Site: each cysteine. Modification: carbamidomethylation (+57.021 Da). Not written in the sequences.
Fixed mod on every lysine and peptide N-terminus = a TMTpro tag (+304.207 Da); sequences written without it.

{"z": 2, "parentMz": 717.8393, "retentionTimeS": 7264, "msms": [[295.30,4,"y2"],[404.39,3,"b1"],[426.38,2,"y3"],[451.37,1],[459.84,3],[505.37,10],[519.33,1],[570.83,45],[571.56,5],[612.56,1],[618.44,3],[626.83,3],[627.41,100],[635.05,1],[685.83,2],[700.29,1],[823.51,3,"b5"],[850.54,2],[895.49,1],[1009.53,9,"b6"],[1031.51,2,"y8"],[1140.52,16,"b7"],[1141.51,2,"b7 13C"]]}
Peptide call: VDSGCWMLY
Chance of being right: 90%
Mods: only the fixed ones
Mass error: -0.2 ppm
Intensity explained: 18%
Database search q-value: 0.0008
Observed mass: 1433.664 Da
Peptide ends: one end was not made by the enzyme
Stretches of unproven order: D2-C5, L8-Y9

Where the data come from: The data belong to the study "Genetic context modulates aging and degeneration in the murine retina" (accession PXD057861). Sample species: Mus musculus. Sample conditions: material: retina; mixed conditions: nine mouse strains at 4, 12 and 18 months, both sexes, plus pooled carrier channel. Digest: trypsin. Spectra were acquired by CID fragmentation; the instrument was Orbitrap Eclipse. Fragment masses are of low resolution, good to about 0.5 m/z.